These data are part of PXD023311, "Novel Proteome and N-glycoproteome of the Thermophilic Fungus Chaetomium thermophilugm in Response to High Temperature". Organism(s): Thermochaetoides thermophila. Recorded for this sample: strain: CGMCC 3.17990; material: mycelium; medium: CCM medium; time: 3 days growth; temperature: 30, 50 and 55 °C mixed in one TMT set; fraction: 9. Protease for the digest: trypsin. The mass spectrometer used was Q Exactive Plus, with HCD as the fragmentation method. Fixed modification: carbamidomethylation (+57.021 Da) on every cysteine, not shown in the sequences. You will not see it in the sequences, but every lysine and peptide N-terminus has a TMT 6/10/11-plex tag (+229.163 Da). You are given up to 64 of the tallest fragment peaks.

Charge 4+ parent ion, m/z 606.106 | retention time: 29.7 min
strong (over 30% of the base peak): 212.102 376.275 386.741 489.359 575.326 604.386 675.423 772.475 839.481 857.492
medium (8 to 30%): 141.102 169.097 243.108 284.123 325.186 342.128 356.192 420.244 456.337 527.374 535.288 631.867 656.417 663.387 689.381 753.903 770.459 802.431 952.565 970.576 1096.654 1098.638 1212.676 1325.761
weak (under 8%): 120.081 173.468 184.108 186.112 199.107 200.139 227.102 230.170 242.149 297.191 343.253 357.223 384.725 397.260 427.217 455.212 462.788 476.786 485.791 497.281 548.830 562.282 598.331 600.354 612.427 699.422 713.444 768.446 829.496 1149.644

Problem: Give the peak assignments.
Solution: 376.275: y1, 489.359: y2, 604.386: y3, 675.423: y4, 772.475: y5, 386.741: y5 2+, 1096.654: y8, 548.830: y8 2+, 343.253: b1, 456.337: b2, 527.374: b3, 656.417: b4, 713.444: b5, 770.459: b6, 857.492: b7, 970.576: b8, 1098.638: b9, 1212.676: b10, 1325.761: b11, 839.481: b7-H2O, 952.565: b8-H2O, 829.496: a7, 141.102: internal PA-CO, 169.097: internal PA, 184.108: internal PN-CO, 212.102: internal PN, 242.149: internal IQ, 243.108: internal QN, 284.123: internal PAD, 325.186: internal NIP, 356.192: internal IQN, 230.170: whole tag

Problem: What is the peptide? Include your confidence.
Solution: IIAEGGSIQNIPNIPADIK (almost certain)

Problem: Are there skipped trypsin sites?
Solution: None.